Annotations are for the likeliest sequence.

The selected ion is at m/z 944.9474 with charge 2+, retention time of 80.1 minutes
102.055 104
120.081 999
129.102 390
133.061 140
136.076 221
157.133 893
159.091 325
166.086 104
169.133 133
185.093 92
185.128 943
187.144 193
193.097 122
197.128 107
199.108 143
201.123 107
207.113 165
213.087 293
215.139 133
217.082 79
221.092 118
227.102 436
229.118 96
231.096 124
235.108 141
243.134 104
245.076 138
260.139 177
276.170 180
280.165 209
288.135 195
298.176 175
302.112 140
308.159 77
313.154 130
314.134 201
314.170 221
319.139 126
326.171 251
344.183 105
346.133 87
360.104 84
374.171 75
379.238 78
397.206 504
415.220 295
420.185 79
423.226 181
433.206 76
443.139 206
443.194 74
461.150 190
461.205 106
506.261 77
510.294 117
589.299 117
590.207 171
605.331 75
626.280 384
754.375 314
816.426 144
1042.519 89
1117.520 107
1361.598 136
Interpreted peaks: 166.086 y1 +F; 313.154 y2 +F; 626.280 y5 +PES; 754.375 y6 +K; 1117.520 y9 +DTF; 1361.598 y11 +DE; 185.128 b2 +AL; 314.170 b3 +E; 415.220 b4 +T; 397.206 b4-H2O; 510.294 b5-H2O; 157.133 a2; 187.144 TI-CO internal; 197.128 TI-H2O internal; 199.108 PE-CO internal; 201.123 ID-CO internal; 207.113 SF-CO internal; 213.087 ET-H2O internal; 215.139 TI internal; 217.082 DT internal; 227.102 PE internal; 229.118 ID internal; 231.096 ET internal; 235.108 SF internal; 243.134 LE internal; 245.076 DE internal; 276.170 FK internal; 314.134 PES internal; 326.171 LET-H2O internal; 344.183 LET internal; 360.104 DED internal; 461.150 DEDT internal; 461.205 PESF internal; 102.055 imm. E; 120.081 imm. F
ID: ALETIDEDTFKPESFF - 0.99
Mods: none
Elemental formula: C87H125N17O30
Mass error: +1.3 ppm
Bonds covered: 9 of 15
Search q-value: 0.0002
Protein's organism: Drosophila melanogaster
Measured neutral mass: 1887.880 Da
Termini: one end was not made by the enzyme

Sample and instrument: This sample is of Drosophila melanogaster origin. The peptides come from proteins digested with trypsin. Mass spectrometer: Q Exactive. Fragmentation method: HCD.